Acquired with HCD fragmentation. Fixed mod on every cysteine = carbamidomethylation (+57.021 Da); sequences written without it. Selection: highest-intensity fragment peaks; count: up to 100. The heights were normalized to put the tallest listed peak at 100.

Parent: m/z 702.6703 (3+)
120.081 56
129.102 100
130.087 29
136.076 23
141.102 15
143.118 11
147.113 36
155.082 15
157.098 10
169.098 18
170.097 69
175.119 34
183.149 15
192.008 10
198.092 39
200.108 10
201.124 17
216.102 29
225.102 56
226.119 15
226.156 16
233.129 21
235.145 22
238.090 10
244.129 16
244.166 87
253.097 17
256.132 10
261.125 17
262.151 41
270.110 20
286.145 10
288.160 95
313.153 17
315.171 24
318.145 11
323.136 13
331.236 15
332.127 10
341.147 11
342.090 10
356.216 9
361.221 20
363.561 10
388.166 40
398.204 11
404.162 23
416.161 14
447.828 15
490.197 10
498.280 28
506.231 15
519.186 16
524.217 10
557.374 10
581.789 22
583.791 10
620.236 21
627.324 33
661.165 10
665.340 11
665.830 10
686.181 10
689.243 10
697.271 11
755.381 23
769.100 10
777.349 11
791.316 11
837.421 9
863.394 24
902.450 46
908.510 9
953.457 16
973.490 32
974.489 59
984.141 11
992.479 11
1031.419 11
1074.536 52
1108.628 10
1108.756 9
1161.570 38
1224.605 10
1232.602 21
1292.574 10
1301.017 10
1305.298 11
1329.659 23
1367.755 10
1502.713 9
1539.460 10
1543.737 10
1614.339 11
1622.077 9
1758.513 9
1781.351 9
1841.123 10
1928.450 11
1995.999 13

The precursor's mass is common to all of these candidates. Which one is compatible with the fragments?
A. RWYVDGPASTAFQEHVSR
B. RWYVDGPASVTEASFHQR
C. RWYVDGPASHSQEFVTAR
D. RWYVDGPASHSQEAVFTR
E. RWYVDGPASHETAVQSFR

RWYVDGPASTAFQEHVSR, labeled A. Count the b and y ions that match: 13 for A, 6 for B, 6 for C, 6 for D and 6 for E.

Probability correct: 0.90
Assigned peaks:
175.12  y1
262.15  y2
361.22  y3
498.28  y4
627.32  y5
755.38  y6
902.45  y7
973.49  y8
1074.54  y9
1161.57  y10
1232.60  y11
1329.66  y12
665.34  y12^2
226.12  internal GPA
256.13  internal PAS
270.11  internal DGP
313.15  internal GPAS
341.15  internal DGPA
120.08  Imm-F
136.08  Imm-Y